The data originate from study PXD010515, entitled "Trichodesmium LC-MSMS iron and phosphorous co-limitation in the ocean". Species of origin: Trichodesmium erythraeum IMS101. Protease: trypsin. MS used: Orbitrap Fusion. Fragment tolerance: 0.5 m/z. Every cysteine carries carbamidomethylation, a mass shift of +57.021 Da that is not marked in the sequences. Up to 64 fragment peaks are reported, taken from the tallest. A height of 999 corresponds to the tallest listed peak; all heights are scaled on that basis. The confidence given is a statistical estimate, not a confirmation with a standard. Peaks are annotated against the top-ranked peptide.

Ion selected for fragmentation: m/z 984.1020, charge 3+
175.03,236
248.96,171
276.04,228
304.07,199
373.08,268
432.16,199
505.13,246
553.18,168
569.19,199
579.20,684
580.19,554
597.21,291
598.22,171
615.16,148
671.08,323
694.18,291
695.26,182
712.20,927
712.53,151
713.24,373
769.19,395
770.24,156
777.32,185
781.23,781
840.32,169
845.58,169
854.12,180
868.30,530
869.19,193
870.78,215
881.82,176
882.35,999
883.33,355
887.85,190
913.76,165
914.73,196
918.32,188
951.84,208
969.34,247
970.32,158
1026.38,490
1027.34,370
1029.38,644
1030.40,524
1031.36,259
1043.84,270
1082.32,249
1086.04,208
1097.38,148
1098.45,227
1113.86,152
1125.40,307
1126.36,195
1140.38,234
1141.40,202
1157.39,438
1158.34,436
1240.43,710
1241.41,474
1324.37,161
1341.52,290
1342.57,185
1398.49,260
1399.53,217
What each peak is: 175.03 (y(1)); 304.07 (y(2)); 432.16 (y(3)); 569.19 (a(4)); 579.20 (y(4)); 597.21 (b(4)); 671.08 (b(12) 2+); 694.18 (y(5)); 712.20 (b(5)); 769.19 (b(6)); 770.24 (b(6) iso1); 781.23 (y(6)); 840.32 (a(7)); 868.30 (b(7)); 869.19 (b(7) iso1); 882.35 (y(7)); 883.33 (y(7) iso1); 913.76 (y(15) 2+); 969.34 (b(8)); 970.32 (b(8) iso1); 1026.38 (b(9)); 1027.34 (b(9) iso1); 1029.38 (y(8)); 1030.40 (y(8) iso1); 1125.40 (b(10)); 1126.36 (b(10) iso1); 1140.38 (y(9)-NH3); 1141.40 (y(9)-NH3 iso1); 1157.39 (y(9)); 1240.43 (b(11)); 1241.41 (b(11) iso1); 1341.52 (b(12)); 1342.57 (b(12) iso1)
Plausible peptides:
1. RNYYN[Deamidated]GVTGVDTFGTM[Oxidation]QFTSDFQER (prob. 75%)
2. RN[Deamidated]YYNGVTGVDTFGTM[Oxidation]QFTSDFQER (prob. 10%)
Positional isomers that this scan does not fully resolve.
Measured neutral mass: 2949.284 Da